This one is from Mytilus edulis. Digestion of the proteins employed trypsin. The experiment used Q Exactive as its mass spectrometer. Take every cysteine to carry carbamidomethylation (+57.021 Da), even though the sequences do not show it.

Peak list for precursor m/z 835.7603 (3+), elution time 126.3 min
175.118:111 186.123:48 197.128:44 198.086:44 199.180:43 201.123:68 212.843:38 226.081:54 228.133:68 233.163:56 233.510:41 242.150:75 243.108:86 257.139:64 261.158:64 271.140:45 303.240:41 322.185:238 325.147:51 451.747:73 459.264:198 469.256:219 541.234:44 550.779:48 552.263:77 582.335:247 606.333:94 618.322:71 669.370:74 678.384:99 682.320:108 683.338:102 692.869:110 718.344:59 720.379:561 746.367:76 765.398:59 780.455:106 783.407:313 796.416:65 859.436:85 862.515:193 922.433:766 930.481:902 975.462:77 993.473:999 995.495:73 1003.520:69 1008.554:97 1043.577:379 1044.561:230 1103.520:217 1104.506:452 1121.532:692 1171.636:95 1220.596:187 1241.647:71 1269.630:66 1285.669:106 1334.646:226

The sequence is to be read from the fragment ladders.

For the precursor at m/z 835.7603 in charge state 3+, the neutral mass is 2504.259 Da.

Reading from the C-terminal end, the y series starts at water plus a proton (19.018):
y1 175.118: +156.100 = R
y ion 459.264: +284.146 = possibly F + H, or Q + R
y ion 606.333: +147.069 = F
y ion 720.379: +114.046 = N
y ion 922.433: +202.054 = possibly D + S
y ion 993.473: +71.040 = A
y ion 1121.532: +128.059 = Q
y ion 1220.596: +99.064 = V
y ion 1334.646: +114.050 = N
Taking the last y ion from MH+ leaves 1170.62 = an unread stretch

Starting from a proton (1.007), the b series reads from the N-terminus:
b ion 322.185: +321.178 = an unread stretch
b ion 469.256: +147.071 = F
b ion 582.335: +113.079 = L/I
b ion 669.370: +87.035 = S
b ion 783.407: +114.037 = N
b ion 930.481: +147.074 = F
b ion 1043.577: +113.096 = L/I
b ion 1171.636: +128.059 = Q
b ion 1285.669: +114.033 = N

Together the steps give <321.178>FLSNFLQNVQA<202.054>NF<284.146>R, with each open stretch written as its mass. Leu and Ile weigh the same, so both are written L.

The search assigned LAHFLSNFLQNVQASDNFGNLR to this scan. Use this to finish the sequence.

321.178 Da is LAH, whose residues add up to 321.180.
202.054 Da is SD, whose residues add up to 202.059.
284.146 Da is GNL, whose residues add up to 284.148.
Whole peptide: calculated 2504.256 Da, measured 2504.259.

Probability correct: 99%
Peak identities:
ion	m/z
y1	175.12
y4	459.26
y5	606.33
y6	720.38
y8	922.43
y9	993.47
y10	1121.53
y11	1220.60
y12	1334.65
b3	322.19
b4	469.26
b5	582.34
b6	669.37
b7	783.41
b8	930.48
b9	1043.58
b10	1171.64
b11	1285.67
b12 2+	692.87
y9-H2O	975.46
y10-H2O	1103.52
y10-NH3	1104.51
y10-H2O 2+	552.26
b7-H2O	765.40
int LS	201.12
int VQ	228.13
int FL-CO	233.16
int LQ	242.15
int QN	243.11
int FL	261.16